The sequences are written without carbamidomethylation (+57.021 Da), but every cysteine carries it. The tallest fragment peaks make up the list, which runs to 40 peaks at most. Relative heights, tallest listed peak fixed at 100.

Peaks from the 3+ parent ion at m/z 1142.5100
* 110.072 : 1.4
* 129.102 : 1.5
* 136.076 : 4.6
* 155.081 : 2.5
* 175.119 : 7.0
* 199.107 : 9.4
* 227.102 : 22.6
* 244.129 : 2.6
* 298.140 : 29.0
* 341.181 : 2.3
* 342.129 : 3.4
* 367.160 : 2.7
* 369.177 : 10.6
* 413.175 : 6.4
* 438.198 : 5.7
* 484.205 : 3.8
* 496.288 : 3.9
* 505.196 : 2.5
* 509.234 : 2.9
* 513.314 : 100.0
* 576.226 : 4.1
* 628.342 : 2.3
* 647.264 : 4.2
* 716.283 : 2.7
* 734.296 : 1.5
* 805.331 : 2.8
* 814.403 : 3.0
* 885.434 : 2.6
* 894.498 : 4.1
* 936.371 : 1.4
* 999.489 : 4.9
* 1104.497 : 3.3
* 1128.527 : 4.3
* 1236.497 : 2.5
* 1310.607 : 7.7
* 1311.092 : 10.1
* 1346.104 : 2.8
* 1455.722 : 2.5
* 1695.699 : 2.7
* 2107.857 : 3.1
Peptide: YDPEAASAPGSGNPCHEASAAQKENAGEDPGLAR picked at isotope +1 (strong)
Molecular formula: C140H214N44O55S
Calculated monoisotopic mass: 3423.5022 Da
Cleavages seen: 14 of 33
Source protein: Dermcidin (DCD, P81605)
Residues: 20-53
Matched peaks: 110.072 (imm. H), 136.076 (imm. Y), 155.081 (int. PG), 175.119 (y1), 199.107 (int. PE-CO), 227.102 (int. PE), 298.140 (int. PEA), 342.129 (int. DPE), 369.177 (int. PEAA), 413.175 (int. PGSGN), 496.288 (y5-NH3), 505.196 (b4), 513.314 (y5), 576.226 (b5), 628.342 (y6), 647.264 (b6), 716.283 (b7-H2O), 734.296 (b7), 805.331 (b8), 814.403 (y8), 885.434 (y9), 999.489 (y10), 1104.497 (y21++), 1128.527 (y11), 1310.607 (y26++), 1346.104 (y27++), 1455.722 (y14)

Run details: The sample material stems from Homo sapiens. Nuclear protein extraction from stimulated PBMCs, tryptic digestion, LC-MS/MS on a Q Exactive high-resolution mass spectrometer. Recorded for this sample: material: peripheral blood mononuclear cells; treatment: inflammatory stimulation; extract: nuclear proteins; method: Q Exactive LC-MS/MS. Fragmentation | HCD.